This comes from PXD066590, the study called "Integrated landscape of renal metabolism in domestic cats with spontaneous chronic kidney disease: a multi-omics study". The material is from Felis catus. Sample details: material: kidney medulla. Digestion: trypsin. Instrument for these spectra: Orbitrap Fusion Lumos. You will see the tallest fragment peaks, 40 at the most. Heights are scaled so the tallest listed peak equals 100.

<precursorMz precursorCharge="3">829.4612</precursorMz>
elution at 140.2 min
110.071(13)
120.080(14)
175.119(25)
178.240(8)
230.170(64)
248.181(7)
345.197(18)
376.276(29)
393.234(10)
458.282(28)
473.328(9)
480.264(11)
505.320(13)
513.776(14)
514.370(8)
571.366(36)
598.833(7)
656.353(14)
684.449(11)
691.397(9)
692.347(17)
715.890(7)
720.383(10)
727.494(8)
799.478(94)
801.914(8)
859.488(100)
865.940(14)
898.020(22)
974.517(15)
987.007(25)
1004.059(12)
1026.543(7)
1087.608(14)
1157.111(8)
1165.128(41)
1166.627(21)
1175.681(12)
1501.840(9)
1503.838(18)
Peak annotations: immonium F = 120.080; y1 = 175.119; intact tag = 230.170; b1 = 393.234; b2 = 480.264; y4 = 514.370; b6++ = 598.833; b7++ = 656.353; b4 = 692.347; b8++ = 720.383; b9++ = 801.914; b10++ = 865.940; y12++ = 898.020; b12++ = 987.007; y14++ = 1004.059; y9 = 1175.681
Match: [TMT6plex]-YSPDFK[TMT6plex]DQYQIELLLR
Confidence: very strong, 99%
PTMs: a TMT 6/10/11-plex tag on the N-terminus and a TMT 6/10/11-plex tag on K6; Molecular formula: C110[13C]8H182N24[15N]2O32; Theoretical neutral mass: 2485.3623 Da; Cleavages seen: 10 of 15; Protein's organism: Felis catus; Order taken from the database: P3-D4, F5-K6, I11-E12